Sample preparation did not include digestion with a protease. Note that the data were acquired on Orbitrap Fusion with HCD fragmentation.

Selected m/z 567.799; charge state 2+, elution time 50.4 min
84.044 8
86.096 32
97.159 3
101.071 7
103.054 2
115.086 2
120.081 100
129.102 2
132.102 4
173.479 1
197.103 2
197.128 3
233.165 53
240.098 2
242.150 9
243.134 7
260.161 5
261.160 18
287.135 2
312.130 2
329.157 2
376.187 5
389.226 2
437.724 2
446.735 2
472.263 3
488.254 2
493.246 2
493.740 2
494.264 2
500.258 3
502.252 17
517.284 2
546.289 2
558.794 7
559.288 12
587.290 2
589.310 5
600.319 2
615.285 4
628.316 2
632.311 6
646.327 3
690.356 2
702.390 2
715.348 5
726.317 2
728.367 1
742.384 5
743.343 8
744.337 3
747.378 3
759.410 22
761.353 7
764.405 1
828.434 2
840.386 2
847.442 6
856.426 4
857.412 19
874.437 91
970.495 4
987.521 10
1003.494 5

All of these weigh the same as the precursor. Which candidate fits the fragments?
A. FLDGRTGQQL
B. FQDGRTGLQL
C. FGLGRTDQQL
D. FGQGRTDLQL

(A)

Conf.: high, 99%
What each peak is: y1 132.102, y2 260.161, y5 546.289, y6 702.390, y7 759.410, y8 874.437, y8(2+) 437.724, y9 987.521, y9(2+) 494.264, b2 261.160, b3 376.187, b5 589.310, b6 690.356, b7 747.378, b9 1003.494, b9(2+) 502.252, y2-H2O 242.150, y2-NH3 243.134, y7-NH3 742.384, y8-H2O 856.426, y9-NH3 970.495, b9-H2O(2+) 493.246, b9-NH3(2+) 493.740, a2 233.165, p-H2O(2+) 558.794, p-NH3(2+) 559.288, internal TGQ 287.135, internal DGR 329.157, Q-NH3 immonium 84.044, L/I immonium 86.096, Q immonium 101.071, F immonium 120.081